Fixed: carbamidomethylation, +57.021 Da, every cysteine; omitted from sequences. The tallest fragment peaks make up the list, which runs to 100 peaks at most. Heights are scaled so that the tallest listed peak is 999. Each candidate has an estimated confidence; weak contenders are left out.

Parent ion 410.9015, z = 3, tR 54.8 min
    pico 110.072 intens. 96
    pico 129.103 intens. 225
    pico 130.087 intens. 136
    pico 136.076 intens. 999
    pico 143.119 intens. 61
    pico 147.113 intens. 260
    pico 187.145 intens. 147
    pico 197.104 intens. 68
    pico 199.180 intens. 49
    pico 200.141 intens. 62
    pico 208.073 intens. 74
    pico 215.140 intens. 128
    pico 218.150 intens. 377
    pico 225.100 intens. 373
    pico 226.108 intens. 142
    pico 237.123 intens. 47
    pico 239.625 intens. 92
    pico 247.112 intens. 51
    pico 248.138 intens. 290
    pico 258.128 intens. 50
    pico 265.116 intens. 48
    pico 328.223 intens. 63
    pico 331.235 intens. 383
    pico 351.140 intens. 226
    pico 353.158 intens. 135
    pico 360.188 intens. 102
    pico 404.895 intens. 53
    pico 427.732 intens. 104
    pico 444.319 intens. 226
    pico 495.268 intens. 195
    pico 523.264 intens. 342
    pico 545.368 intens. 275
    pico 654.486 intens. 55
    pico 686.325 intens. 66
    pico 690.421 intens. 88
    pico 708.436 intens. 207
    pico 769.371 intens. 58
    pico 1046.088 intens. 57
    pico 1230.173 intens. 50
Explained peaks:
136.076 imm. Y
331.235 y3
218.150 y2
225.100 b2
523.264 b5
545.368 y5
147.113 y1
444.319 y4
129.103 y1-H2O
708.436 y6
495.268 a5
187.145 TL-CO internal
130.087 y1-NH3
353.158 b3
215.140 TL internal
110.072 imm. H
690.421 y6-H2O
197.104 a2
686.325 b6
328.223 TLL internal
200.141 y2-H2O
769.371 b7-H2O
404.895 precursor-H2O^3+
Top hit: SHQGIYTLLAK
Chance of being right: 99%
Modified residues: none; Mass error: +4.7 ppm; Cleavages seen: 8 of 10; From protein: Titin (TTN, A0ABM5EUM0); Position in protein: 18663-18673; Observed mass: 1229.683 Da; Stretches of unproven order: S1-H2, G4-I5

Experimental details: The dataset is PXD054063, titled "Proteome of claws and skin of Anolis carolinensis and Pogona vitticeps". Species in the dataset: Anolis carolinensis and Pogona vitticeps. Recorded for this sample: material: back skin. Proteolytic enzyme: trypsin. The measurements used Orbitrap Exploris 480 as the mass spectrometer and HCD for fragmentation.